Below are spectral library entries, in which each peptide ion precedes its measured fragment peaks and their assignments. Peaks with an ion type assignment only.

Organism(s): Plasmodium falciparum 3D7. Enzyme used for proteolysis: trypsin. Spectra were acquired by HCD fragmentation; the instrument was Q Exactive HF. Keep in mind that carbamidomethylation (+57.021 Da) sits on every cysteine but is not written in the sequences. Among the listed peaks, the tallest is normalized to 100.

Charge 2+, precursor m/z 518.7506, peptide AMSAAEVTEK
72.081 44 immonium V
74.060 10 immonium T
84.045 15 immonium E-H2O
84.081 41 immonium K-NH3
102.055 15 immonium E
104.053 24 immonium M
129.102 50 y1-H2O
130.086 24 y1-NH3
147.112 44 y1
175.090 100 a2
203.084 27 b2
230.113 11 internal SAA
258.143 10 y2-H2O
272.107 8 b3-H2O
276.155 10 y2
290.117 8 b3
359.153 20 internal SAAE
377.203 38 y3
476.269 19 y4
605.311 9 y5
676.351 23 y6
747.382 16 y7
834.421 46 y8
Confidence: 99%

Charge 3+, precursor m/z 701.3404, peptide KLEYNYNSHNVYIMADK
147.113 97 y1
203.085 13 internal MA
214.119 19 internal NV
215.139 25 internal LE-CO
224.176 23 b2-H2O
242.185 14 b2
243.133 26 internal LE
244.128 23 y2-H2O
249.159 19 internal YI-CO
250.119 19 internal YN-CO
252.108 16 internal HN
262.140 100 y2
263.139 19 internal VY
277.154 18 internal YI
278.113 46 internal YN
318.111 18 internal MAD
333.177 86 y3
353.218 16 b3-H2O
371.229 16 b3
377.181 26 internal NVY
464.218 92 y4
575.269 16 b9^2+
577.302 36 y5
623.778 20 b10-NH3^2+
631.305 15 b5-NH3
632.293 100 b10^2+
673.309 15 b11-NH3^2+
681.825 48 b11^2+
740.366 41 y6
763.352 14 b12^2+
763.856 18 b12^2+ 13C
839.444 23 y7
953.479 38 y8
1012.471 18 b8
Confidence: 99%